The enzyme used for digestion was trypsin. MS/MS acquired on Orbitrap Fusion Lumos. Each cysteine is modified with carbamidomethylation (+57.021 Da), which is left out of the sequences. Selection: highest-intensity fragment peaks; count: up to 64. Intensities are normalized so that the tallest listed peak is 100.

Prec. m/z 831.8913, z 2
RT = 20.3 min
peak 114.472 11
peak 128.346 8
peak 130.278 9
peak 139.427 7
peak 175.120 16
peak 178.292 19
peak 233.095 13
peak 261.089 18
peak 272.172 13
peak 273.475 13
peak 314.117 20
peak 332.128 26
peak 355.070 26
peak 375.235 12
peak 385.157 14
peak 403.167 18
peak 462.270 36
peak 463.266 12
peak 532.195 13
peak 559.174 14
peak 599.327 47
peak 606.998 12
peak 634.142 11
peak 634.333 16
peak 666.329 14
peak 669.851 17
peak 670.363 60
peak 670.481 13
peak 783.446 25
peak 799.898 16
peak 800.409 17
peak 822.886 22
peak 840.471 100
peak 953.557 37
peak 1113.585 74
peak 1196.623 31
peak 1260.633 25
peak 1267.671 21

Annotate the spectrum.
{"840.471": "y8+", "1113.585": "y10+", "670.363": "y6+", "599.327": "y5+", "953.557": "y9+", "462.270": "y4+", "1196.623": "y11-CH4SO+", "332.128": "b3+", "783.446": "y7+", "1260.633": "y11+", "822.886": "prec-H2O++", "314.117": "b3-H2O+", "403.167": "b4+", "261.089": "b2+", "175.120": "y1+", "634.333": "y12-CH4SO++", "799.898": "prec-CH4SO++", "666.329": "y12++", "385.157": "b4-H2O+", "532.195": "b5-H2O+", "233.095": "a2+", "375.235": "y3+"}

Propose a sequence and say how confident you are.
EMAAM[Oxidation]CLGLAHSLSR
Confidence: high, 99%

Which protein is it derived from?
Nucleolar protein 58 (NOP58, Q9Y2X3), residues 134 to 148.